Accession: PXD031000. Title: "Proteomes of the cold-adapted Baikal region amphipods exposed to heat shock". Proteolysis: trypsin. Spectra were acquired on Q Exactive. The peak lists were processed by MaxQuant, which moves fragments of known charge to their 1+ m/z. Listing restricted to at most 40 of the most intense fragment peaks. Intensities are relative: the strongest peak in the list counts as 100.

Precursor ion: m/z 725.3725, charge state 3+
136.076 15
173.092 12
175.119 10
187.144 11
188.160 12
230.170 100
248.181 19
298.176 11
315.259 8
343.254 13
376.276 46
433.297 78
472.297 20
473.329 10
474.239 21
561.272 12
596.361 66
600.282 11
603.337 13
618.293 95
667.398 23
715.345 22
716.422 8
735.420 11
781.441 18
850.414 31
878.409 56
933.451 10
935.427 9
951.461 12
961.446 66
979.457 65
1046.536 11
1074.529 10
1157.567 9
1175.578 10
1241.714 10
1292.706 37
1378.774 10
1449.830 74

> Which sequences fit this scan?
[TMT6plex]-EDSGPYTITAENAYGK[TMT6plex] (99%)

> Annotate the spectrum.
136.076  imm. Y
173.092  internal TA
230.170  tag ion
376.276  y1+
433.297  y2+
474.239  b2+
561.272  b3+
596.361  y3+
600.282  b4-H2O+
618.293  b4+
667.398  y4+
715.345  b5+
781.441  y5+
850.414  a6+
878.409  b6+
951.461  a7+
961.446  b7-H2O+
979.457  b7+
1074.529  b8-H2O+
1175.578  b9-H2O+

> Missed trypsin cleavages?
None.

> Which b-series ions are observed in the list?
b2, b3, b4, b5, b6 and b7.